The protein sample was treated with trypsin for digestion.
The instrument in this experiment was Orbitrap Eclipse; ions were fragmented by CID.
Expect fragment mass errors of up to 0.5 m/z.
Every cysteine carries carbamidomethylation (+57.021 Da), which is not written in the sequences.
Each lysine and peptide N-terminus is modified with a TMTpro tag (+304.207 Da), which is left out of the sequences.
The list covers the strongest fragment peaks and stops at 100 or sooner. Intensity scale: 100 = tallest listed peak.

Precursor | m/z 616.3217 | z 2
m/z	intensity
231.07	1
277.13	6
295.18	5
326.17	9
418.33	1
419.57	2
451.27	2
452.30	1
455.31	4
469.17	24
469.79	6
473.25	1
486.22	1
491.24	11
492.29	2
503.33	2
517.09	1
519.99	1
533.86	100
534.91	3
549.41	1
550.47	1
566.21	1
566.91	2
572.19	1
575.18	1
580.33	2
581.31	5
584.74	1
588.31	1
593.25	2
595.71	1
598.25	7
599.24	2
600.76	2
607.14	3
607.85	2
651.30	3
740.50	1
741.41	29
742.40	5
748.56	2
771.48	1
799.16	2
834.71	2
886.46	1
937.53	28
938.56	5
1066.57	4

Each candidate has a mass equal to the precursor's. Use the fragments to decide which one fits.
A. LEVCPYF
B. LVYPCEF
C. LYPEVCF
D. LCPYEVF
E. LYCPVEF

Option: E; peptide: LYCPVEF.

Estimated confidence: confident
Assigned peaks: 277.13 = y2-18, 295.18 = y2, 491.24 = y4, 492.29 = y4 iso1, 581.31 = b2, 651.30 = y5, 741.41 = b3, 742.40 = b3 iso1, 937.53 = b5, 938.56 = b5 iso1, 1066.57 = b6